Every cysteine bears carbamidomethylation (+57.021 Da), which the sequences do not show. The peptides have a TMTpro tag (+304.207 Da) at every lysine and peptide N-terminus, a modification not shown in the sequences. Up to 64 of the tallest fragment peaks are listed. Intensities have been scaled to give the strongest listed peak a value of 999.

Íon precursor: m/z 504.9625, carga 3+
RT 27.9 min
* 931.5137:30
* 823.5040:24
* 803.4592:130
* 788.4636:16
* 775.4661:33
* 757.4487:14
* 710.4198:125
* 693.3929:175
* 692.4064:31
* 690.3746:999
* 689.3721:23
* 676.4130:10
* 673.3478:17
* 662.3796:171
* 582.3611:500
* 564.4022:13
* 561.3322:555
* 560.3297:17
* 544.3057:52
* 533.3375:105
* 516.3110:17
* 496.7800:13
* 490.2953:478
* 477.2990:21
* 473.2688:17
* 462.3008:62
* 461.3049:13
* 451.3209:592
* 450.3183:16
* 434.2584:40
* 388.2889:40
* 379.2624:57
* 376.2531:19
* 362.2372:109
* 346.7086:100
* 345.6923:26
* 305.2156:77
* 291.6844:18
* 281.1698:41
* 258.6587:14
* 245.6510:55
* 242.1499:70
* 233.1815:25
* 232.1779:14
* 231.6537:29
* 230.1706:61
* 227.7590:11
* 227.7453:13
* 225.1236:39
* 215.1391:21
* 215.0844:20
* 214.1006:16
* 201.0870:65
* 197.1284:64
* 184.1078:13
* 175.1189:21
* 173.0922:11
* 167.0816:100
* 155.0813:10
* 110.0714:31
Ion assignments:
  451.32 y_1
  582.36 y_2
  291.68 y_2++
  710.42 y_3
  823.50 y_4
  362.24 b_1
  490.30 b_2
  561.33 b_3
  690.37 b_4
  803.46 b_5
  931.51 b_6
  692.41 y_3-H2O
  693.39 y_3-NH3
  473.27 b_2-NH3
  544.31 b_3-NH3
  673.35 b_4-NH3
  462.30 a_2
  533.34 a_3
  662.38 a_4
  775.47 a_5
  173.09 int(AE-CO)
  201.09 int(AE)
  242.15 int(LQ)
  305.22 tag ion
Leading candidate: GQAELQMK (prob. 99%)
Modifications: only the fixed ones
Elemental formula: C53[13C]14H115N13[15N]4O19S
Share of listed intensity explained: 81%
Bonds covered: 7 of 7
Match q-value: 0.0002
Protein: Nesprin-2 (SYNE2, Q8WXH0)
Organism: Homo sapiens
Observed mass: 1511.866 Da
Order not shown by the fragments: none

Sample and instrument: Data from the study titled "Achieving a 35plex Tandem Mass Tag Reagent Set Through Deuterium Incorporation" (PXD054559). The sample derives from Homo sapiens. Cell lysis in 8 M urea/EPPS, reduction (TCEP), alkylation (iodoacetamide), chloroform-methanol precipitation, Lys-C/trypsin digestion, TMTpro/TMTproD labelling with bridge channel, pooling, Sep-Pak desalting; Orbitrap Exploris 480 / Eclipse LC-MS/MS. The sample: material: cells. The enzyme used for digestion was trypsin. Tandem mass spectra were obtained by HCD.